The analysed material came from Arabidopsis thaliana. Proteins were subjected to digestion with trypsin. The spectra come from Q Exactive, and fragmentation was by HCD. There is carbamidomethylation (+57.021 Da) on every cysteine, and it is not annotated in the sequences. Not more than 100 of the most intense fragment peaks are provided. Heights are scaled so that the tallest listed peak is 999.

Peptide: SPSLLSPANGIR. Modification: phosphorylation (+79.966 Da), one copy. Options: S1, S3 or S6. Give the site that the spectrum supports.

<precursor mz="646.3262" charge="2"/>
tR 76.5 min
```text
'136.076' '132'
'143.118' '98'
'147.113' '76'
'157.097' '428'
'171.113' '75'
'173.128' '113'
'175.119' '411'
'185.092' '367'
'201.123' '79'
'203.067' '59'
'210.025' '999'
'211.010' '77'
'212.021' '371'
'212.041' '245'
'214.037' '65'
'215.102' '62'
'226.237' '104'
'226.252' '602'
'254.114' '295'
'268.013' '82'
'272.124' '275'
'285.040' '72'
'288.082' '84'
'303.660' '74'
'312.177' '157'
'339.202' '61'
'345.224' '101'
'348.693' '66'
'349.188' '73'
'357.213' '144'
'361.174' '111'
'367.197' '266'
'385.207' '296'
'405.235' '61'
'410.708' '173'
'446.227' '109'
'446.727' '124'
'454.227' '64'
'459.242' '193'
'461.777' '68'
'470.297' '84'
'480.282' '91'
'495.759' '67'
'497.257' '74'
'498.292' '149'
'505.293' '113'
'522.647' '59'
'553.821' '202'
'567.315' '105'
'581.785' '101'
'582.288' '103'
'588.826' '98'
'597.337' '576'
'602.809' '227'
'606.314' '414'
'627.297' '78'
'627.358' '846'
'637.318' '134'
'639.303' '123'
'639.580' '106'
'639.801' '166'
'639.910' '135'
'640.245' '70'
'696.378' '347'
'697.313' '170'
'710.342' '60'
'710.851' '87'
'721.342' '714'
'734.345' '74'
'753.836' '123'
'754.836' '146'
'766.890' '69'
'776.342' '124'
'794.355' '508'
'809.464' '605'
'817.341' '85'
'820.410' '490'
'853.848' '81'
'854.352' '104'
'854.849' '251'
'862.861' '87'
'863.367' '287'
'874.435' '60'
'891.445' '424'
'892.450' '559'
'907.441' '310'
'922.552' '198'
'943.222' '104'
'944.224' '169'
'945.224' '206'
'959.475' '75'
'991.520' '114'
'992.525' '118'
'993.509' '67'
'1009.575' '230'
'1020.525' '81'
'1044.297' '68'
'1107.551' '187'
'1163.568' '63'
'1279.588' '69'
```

Localized to S6: SPSLLS(ph)PANGIR. Putting the modification on S6 matches b(4) at 385.207, y(7) at 794.355 and y(8) at 907.441; putting it on S3 does not. The evidence from b(2) at 185.092, y(7) at 794.355 and y(8) at 907.441 fits S6 and not S1.

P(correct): 99%
Peaks accounted for:
* 143.12 = internal GI-CO
* 157.10 = a(2)
* 171.11 = internal GI
* 173.13 = internal SL-CO
* 175.12 = y(1)
* 185.09 = b(2)
* 201.12 = internal SL
* 254.11 = b(3)-H2O
* 272.12 = b(3)
* 345.22 = y(3)
* 348.69 = y(7)-H3PO4^2+
* 357.21 = a(4)
* 367.20 = b(4)-H2O
* 385.21 = b(4)
* 405.24 = y(8)-H3PO4^2+
* 454.23 = y(8)^2+
* 461.78 = y(9)-H3PO4^2+
* 470.30 = a(5)
* 480.28 = b(5)-H2O
* 498.29 = b(5)
* 505.29 = y(10)-H3PO4^2+
* 553.82 = y(11)-H3PO4^2+
* 567.32 = b(6)-H3PO4
* 597.34 = parent-H3PO4^2+
* 602.81 = y(11)^2+
* 627.36 = y(6)
* 637.32 = parent-H2O^2+
* 696.38 = y(7)-H3PO4
* 776.34 = y(7)-H2O
* 794.36 = y(7)
* 809.46 = y(8)-H3PO4
* 907.44 = y(8)
* 922.55 = y(9)-H3PO4
* 1009.58 = y(10)-H3PO4
* 1020.53 = y(9)
* 1107.55 = y(10)